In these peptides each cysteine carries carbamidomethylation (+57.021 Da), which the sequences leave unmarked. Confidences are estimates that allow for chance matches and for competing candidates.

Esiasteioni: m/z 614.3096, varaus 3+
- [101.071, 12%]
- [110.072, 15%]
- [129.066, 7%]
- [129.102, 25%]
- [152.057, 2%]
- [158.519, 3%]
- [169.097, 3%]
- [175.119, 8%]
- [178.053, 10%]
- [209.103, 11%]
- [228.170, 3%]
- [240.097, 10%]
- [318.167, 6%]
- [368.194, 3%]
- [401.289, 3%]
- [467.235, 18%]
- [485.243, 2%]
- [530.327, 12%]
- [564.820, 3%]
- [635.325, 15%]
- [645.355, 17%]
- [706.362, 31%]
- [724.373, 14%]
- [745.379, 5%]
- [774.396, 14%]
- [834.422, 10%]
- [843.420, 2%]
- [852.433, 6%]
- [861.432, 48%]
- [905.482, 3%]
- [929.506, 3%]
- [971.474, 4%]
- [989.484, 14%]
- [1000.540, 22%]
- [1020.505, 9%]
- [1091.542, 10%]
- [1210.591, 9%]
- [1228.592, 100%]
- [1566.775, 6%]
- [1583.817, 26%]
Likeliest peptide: EQARPAAQQSEDELLR
Posterior probability: 99%
PTMs: none; Monoisotopic mass: 1839.9075 Da; Error: -0.3 ppm; Explained intensity: 54%; Cleavages seen: 10 of 15; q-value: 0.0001; Protein: Uncharacterized GST-like protein YibF (yibF, P0ACA1); Protein positions: 110-125
Fragment ions: y7 861.432 | b7-H2O 706.362 | y14 1583.817 | b4-H2O 467.235 | y5 645.355 | b6-H2O 635.325 | b7 724.373 | y6 774.396 | y8 989.484 | y4 530.327 | Imm-Q 101.071 | b8-H2O 834.422 | b2-H2O 240.097 | y1 175.119 | b8 852.433 | b6-H2O++ 318.167 | y14-NH3 1566.775 | y8-H2O 971.474 | int(PAAQ) 368.194 | int(PA) 169.097 | y3 401.289 | b4 485.243 | y7-H2O 843.420

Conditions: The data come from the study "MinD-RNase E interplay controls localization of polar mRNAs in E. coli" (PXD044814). Source organism: Escherichia coli. Recorded for this sample: strain: chi1488 (minicell-producing); material: minicells (cell poles); extract: anti-GFP pull-down of MS2-GFP-bound RNA, on-bead tryptic digest. Proteins were proteolysed with trypsin. Instrument of acquisition: Q Exactive Plus. Where isotope peaks gave a fragment's charge, it was converted to its singly charged m/z.